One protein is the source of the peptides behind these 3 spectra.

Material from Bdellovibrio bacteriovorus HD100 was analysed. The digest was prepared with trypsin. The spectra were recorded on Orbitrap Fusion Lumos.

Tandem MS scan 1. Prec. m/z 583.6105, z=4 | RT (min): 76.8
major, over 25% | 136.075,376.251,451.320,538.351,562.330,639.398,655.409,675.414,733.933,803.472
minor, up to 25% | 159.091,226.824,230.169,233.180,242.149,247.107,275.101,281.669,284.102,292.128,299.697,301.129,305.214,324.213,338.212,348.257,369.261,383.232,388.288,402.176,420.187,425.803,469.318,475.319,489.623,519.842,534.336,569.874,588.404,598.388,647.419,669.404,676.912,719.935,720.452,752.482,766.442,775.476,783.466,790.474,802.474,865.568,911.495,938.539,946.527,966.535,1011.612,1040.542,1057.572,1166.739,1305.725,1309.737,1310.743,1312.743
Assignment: [TMTpro]-K[TMTpro]LSTQWNLLTSK[TMTpro] 99%
What each peak is: 451.32 -> y1 +K[TMTpro], 538.35 -> y2 +S, 639.40 -> y3 +T, 752.48 -> y4 +L, 865.57 -> y5 +L, 369.26 -> b1 2+ +[TMTpro]-K[TMTpro], 425.80 -> b2 2+ +L, 469.32 -> b3 2+ +S, 519.84 -> b4 2+ +T, 1166.74 -> b5 +Q, 676.91 -> b6 2+ +W, 733.93 -> b7 2+ +N, 790.47 -> b8 2+ +L, 159.09 -> W immonium, 305.21 -> intact tag

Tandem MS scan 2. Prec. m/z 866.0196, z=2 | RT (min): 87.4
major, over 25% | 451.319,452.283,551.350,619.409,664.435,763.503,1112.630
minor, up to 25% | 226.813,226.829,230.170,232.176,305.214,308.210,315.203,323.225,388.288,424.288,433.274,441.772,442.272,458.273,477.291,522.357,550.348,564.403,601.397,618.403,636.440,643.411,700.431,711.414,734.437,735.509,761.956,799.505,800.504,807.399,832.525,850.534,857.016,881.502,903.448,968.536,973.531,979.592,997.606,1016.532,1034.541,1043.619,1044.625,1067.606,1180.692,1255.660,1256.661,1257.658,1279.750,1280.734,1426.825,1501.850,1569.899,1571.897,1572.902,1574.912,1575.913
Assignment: [TMTpro]-FVLVSFDPAK[TMTpro] 99%
What each peak is: 451.32 -> y1 +K[TMTpro], 522.36 -> y2 +A, 619.41 -> y3 +P, 734.44 -> y4 +D, 881.50 -> y5 +F, 968.54 -> y6 +S, 1067.61 -> y7 +V, 1180.69 -> y8 +L, 1279.75 -> y9 +V, 452.28 -> b1 +[TMTpro]-F, 551.35 -> b2 +V, 664.44 -> b3 +L, 763.50 -> b4 +V, 850.53 -> b5 +S, 997.61 -> b6 +F, 1112.63 -> b7 +D, 601.40 -> y3-H2O, 832.53 -> b5-H2O, 979.59 -> b6-H2O, 424.29 -> a1, 636.44 -> a3, 735.51 -> a4, 857.02 -> parent-H2O 2+, 305.21 -> intact tag

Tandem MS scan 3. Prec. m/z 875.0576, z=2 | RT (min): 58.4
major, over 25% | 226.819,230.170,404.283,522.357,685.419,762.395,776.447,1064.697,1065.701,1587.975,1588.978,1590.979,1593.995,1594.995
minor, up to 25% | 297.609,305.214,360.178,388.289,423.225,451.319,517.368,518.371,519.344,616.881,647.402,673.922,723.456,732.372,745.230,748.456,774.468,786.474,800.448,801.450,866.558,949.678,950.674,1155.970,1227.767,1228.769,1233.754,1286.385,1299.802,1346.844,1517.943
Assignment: [TMTpro]-VLK[TMTpro]DYAK[TMTpro] 99%
What each peak is: 451.32 -> y1 +K[TMTpro], 522.36 -> y2 +A, 685.42 -> y3 +Y, 800.45 -> y4 +D, 616.88 -> y5 2+ +K[TMTpro], 404.28 -> b1 +[TMTpro]-V, 517.37 -> b2 +L, 949.68 -> b3 +K[TMTpro], 1064.70 -> b4 +D, 1227.77 -> b5 +Y, 866.56 -> parent-NH3 2+, 305.21 -> intact tag, 950.67 -> b3 isotope, 1065.70 -> b4 isotope, 1228.77 -> b5 isotope

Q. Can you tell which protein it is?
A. Probable signale peptide (Bd2606, Q6MK10).

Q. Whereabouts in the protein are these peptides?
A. FVLVSFDPAK (108-117), VLKDYAK (122-128), KLSTQWNLLTSK (131-142).

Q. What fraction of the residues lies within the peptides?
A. The covered part amounts to 29 of 200 residues (14%).